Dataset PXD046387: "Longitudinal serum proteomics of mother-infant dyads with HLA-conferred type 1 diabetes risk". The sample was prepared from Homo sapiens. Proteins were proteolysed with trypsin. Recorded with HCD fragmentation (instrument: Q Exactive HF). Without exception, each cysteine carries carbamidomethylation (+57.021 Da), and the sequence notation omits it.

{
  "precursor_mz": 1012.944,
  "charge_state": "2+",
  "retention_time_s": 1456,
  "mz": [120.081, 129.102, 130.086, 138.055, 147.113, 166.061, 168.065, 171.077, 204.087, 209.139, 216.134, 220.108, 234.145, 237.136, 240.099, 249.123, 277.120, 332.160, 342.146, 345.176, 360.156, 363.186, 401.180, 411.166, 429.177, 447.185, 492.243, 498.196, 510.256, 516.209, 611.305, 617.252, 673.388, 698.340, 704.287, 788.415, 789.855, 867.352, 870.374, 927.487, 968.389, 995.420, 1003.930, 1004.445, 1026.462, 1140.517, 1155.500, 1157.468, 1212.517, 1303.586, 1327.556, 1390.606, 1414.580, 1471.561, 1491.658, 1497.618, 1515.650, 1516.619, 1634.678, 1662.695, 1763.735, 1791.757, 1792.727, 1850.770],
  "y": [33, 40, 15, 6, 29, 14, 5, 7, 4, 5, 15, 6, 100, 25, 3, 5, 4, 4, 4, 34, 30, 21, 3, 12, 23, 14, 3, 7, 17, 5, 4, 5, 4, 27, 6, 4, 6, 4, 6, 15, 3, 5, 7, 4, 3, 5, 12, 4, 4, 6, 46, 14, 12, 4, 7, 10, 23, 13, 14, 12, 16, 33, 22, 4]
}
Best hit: [Gln->pyro-Glu]-QFTSSTSYNRGDSTFESK (prob. 99%)
Modified residues: cyclisation to pyroglutamate on the N-terminus
Matched intensity: 78%
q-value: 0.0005
Protein match: Fibrinogen alpha chain (FGA, P02671)
Organism: Homo sapiens
Observed mass: 2023.873 Da
Residues the ladder does not order: Q1-T3, N9-R10
Explained peaks: 120.081: imm. F; 129.102: y1-H2O; 130.086: y1-NH3; 147.113: y1; 216.134: y2-H2O; 234.145: y2; 249.123: FT internal; 277.120: FE internal; 332.160: a3; 342.146: b3-H2O; 345.176: y3-H2O; 360.156: b3; 363.186: y3; 429.177: b4-H2O; 447.185: b4; 492.243: y4-H2O; 510.256: y4; 516.209: b5-H2O; 611.305: y5; 617.252: b6-H2O; 698.340: y6; 704.287: b7-H2O; 789.855: y14++; 867.352: b8-H2O; 870.374: y8; 1003.930: precursor-H2O++; 1004.445: precursor-NH3++; 1140.517: y10; 1155.500: b10; 1212.517: b11; 1303.586: y11; 1327.556: b12; 1390.606: y12; 1414.580: b13; 1491.658: y13; 1497.618: b14-H2O; 1515.650: b14; 1662.695: b15; 1763.735: a16; 1791.757: b16